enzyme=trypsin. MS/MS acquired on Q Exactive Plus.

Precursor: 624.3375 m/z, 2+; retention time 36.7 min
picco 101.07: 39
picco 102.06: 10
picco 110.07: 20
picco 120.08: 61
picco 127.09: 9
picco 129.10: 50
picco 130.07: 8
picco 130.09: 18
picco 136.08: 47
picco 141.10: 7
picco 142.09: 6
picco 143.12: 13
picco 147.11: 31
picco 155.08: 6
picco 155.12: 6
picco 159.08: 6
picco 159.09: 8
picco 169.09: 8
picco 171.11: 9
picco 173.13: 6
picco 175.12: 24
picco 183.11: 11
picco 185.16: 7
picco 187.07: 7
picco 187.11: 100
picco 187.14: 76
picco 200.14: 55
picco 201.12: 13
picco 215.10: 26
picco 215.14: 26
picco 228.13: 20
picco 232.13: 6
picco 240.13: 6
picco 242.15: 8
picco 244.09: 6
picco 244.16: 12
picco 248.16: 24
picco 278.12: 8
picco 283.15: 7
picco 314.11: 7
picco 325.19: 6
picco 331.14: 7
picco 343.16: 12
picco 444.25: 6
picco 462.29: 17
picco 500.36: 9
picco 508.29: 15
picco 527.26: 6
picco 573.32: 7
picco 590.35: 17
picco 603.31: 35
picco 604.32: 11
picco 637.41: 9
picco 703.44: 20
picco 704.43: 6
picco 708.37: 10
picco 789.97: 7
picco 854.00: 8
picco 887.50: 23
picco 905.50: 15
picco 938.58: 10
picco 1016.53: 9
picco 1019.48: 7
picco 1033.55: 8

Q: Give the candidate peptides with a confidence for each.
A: DVQW(ox)LQTITK
Estimated confidence: 90%

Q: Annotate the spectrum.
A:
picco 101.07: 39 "imm. Q"
picco 102.06: 10 "unassigned"
picco 110.07: 20 "unassigned"
picco 120.08: 61 "unassigned"
picco 127.09: 9 "unassigned"
picco 129.10: 50 "y1-H2O+"
picco 130.07: 8 "unassigned"
picco 130.09: 18 "y1-NH3+"
picco 136.08: 47 "unassigned"
picco 141.10: 7 "unassigned"
picco 142.09: 6 "unassigned"
picco 143.12: 13 "unassigned"
picco 147.11: 31 "y1+"
picco 155.08: 6 "unassigned"
picco 155.12: 6 "unassigned"
picco 159.08: 6 "unassigned"
picco 159.09: 8 "imm. W"
picco 169.09: 8 "unassigned"
picco 171.11: 9 "unassigned"
picco 173.13: 6 "unassigned"
picco 175.12: 24 "unassigned"
picco 183.11: 11 "unassigned"
picco 185.16: 7 "unassigned"
picco 187.07: 7 "unassigned"
picco 187.11: 100 "a2+"
picco 187.14: 76 "unassigned"
picco 200.14: 55 "unassigned"
picco 201.12: 13 "unassigned"
picco 215.10: 26 "b2+"
picco 215.14: 26 "unassigned"
picco 228.13: 20 "unassigned"
picco 232.13: 6 "unassigned"
picco 240.13: 6 "unassigned"
picco 242.15: 8 "unassigned"
picco 244.09: 6 "unassigned"
picco 244.16: 12 "unassigned"
picco 248.16: 24 "y2+"
picco 278.12: 8 "unassigned"
picco 283.15: 7 "unassigned"
picco 314.11: 7 "unassigned"
picco 325.19: 6 "unassigned"
picco 331.14: 7 "unassigned"
picco 343.16: 12 "b3+"
picco 444.25: 6 "y7-H2O++"
picco 462.29: 17 "y4+"
picco 500.36: 9 "unassigned"
picco 508.29: 15 "y8-H2O++"
picco 527.26: 6 "unassigned"
picco 573.32: 7 "y5-NH3+"
picco 590.35: 17 "y5+"
picco 603.31: 35 "unassigned"
picco 604.32: 11 "unassigned"
picco 637.41: 9 "unassigned"
picco 703.44: 20 "y6+"
picco 704.43: 6 "unassigned"
picco 708.37: 10 "unassigned"
picco 789.97: 7 "unassigned"
picco 854.00: 8 "unassigned"
picco 887.50: 23 "y7-H2O+"
picco 905.50: 15 "y7+"
picco 938.58: 10 "unassigned"
picco 1016.53: 9 "y8-NH3+"
picco 1019.48: 7 "unassigned"
picco 1033.55: 8 "y8+"